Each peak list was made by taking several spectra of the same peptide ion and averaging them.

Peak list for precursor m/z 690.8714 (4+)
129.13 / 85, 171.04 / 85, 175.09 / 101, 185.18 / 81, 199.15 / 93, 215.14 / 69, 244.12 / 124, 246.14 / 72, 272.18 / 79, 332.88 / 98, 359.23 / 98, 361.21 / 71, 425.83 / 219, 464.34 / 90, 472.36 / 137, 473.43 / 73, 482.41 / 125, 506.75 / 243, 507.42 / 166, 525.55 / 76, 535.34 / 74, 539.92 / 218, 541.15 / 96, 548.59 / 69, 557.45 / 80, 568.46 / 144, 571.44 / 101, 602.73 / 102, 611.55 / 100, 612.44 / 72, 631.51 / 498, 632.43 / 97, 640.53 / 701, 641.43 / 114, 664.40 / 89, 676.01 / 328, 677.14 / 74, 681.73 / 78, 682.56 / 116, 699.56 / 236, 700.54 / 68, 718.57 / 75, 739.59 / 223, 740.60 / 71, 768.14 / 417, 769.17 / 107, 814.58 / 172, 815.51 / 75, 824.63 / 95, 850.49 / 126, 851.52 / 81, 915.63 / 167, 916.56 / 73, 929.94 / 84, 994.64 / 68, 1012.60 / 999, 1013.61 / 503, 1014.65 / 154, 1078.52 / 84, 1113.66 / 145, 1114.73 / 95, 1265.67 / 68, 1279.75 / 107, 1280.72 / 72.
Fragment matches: 175.09 y1, 246.14 y2, 359.23 y3, 472.36 y4, 571.44 y5, 699.56 y6, 814.58 y7, 915.63 y8, 1012.60 y9, 1113.66 y10, 557.45 y10²⁺, 464.34 b4, 535.34 b5, 664.40 b6, 332.88 b6²⁺, 361.21 b7²⁺, 850.49 b8, 425.83 b8²⁺, 482.41 b9²⁺, 1078.52 b10, 539.92 b10²⁺, 568.46 b11²⁺, 1279.75 b13, 640.53 b13²⁺, 739.59 b15²⁺, 768.14 b16²⁺, 824.63 b17²⁺, 994.64 y9-H2O, 631.51 b13-H2O²⁺, 700.54 y6 isotope, 851.52 b8 isotope, 916.56 y8 isotope, 1013.61 y9 isotope, 1114.73 y10 isotope, 1280.72 b13 isotope
Candidates:
#1 IRGHAEGELDGSGVVGLTPTDQVLLAR [confident]
Elemental formula: C118H198N36O40
Monoisotopic mass: 2759.4566 Da
Backbone bonds with an ion: 21 of 26
Residues whose order the peaks leave open: I1-H4, S12-G13

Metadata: Species: Zea mays. The experiment used HCD for fragmentation. The fragment scans are low resolution (about ±0.5 m/z).